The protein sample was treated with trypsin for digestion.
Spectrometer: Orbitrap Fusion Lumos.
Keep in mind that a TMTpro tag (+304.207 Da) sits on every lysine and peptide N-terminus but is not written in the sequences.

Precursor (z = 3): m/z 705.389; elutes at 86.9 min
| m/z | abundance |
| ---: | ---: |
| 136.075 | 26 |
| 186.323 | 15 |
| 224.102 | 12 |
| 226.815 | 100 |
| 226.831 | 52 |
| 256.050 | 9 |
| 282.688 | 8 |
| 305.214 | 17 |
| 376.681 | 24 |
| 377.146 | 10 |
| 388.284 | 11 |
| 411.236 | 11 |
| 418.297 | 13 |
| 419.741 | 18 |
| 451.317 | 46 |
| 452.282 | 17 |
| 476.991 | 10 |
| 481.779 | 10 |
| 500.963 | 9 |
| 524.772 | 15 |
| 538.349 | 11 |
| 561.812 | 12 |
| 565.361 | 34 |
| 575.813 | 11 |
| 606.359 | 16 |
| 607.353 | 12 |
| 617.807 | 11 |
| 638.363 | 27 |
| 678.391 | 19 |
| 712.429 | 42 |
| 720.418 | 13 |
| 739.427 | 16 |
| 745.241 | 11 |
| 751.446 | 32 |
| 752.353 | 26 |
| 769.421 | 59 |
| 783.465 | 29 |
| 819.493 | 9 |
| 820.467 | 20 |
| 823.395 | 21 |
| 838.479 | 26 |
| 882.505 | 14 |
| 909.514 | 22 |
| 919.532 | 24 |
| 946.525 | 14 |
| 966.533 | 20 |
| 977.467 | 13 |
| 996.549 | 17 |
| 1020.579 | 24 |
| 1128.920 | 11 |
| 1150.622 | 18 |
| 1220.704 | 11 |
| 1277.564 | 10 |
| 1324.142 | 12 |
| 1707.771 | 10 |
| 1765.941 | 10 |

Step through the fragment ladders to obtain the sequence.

The 3+ precursor at m/z 705.389 corresponds to a neutral mass of 2113.145 Da.

y-ion series, C-terminus onward, starting at 19.018 (water plus a proton):
y1 451.317: +432.299 = K(+304.21)
y2 565.361: +114.044 = N
y3 712.429: +147.068 = F
y4 783.465: +71.036 = A
y5 946.525: +163.060 = Y
The last y ion falls 1167.63 short of MH+, which corresponds to a stretch of undetermined residues

b-ion ladder, read starting at the N-terminus, from a single proton (1.007):
b1 452.282: +451.275 = F with the terminal +304.21
b2 638.363: +186.081 = W
b3 751.446: +113.083 = L/I
b4 838.479: +87.033 = S
b5 909.514: +71.035 = A
b6 966.533: +57.019 = G

Given the precursor mass, the b ion at 966.533 and the y ion at 946.525 break bonds that are 202.10 apart: tentatively T + T

Partial sequence: FWLSAG(202.10 Da)YAFNK. Read L as L or I.

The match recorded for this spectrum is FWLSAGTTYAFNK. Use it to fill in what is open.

- TT: calculated 202.095, observed 202.10
The whole peptide comes to 2113.149 Da, against 2113.145 measured.

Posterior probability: 99%
Identified fragments: 451.317 = y1 +K, 565.361 = y2 +N, 712.429 = y3 +F, 783.465 = y4 +A, 946.525 = y5 +Y, 452.282 = b1 +F, 638.363 = b2 +W, 751.446 = b3 +L, 838.479 = b4 +S, 909.514 = b5 +A, 966.533 = b6 +G, 820.467 = b4-H2O, 1150.622 = b8-H2O, 136.075 = Y immonium, 305.214 = intact tag